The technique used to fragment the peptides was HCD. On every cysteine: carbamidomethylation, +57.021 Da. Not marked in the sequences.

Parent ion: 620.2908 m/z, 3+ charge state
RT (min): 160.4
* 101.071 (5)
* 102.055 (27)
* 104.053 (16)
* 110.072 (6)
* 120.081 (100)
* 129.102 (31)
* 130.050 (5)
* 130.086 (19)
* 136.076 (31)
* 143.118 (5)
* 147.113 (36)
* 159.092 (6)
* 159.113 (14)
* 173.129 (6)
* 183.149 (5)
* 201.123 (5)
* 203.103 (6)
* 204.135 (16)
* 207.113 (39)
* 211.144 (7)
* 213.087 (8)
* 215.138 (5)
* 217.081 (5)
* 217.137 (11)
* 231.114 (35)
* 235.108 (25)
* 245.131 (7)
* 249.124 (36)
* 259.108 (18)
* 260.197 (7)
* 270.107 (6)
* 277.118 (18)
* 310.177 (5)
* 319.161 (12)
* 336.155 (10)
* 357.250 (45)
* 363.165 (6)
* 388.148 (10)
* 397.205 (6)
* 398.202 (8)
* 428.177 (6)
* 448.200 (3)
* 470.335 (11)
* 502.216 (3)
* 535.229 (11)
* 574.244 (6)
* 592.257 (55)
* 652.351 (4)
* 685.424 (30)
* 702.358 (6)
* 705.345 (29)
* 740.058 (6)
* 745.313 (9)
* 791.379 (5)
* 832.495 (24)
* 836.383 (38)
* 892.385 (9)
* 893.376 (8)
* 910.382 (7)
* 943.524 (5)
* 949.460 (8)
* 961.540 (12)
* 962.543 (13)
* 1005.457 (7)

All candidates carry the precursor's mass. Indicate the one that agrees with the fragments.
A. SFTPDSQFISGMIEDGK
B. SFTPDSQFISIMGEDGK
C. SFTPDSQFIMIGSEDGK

Option: C; peptide: SFTPDSQFIMIGSEDGK. Series b and y, matched ions: 9 for A, 9 for B and 12 for C.

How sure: confident
Peaks accounted for:
- Q immonium, 101.071
- E immonium, 102.055
- M immonium, 104.053
- F immonium, 120.081
- y1-18, 129.102
- y1-17, 130.086
- y1, 147.113
- y2, 204.135
- a2, 207.113
- internal PD, 213.087
- internal SE, 217.081
- internal IM-28, 217.137
- internal FT-18, 231.114
- b2, 235.108
- internal IM, 245.131
- internal FT, 249.124
- y3, 319.161
- b3, 336.155
- internal SQF, 363.165
- internal PDSQ, 428.177
- y4, 448.200
- y5, 535.229
- y6-18, 574.244
- y6, 592.257
- y7, 705.345
- b7-18, 745.313
- y8, 836.383
- b8-18, 892.385
- b8-17, 893.376
- b8, 910.382
- y9, 949.460
- b9-18, 1005.457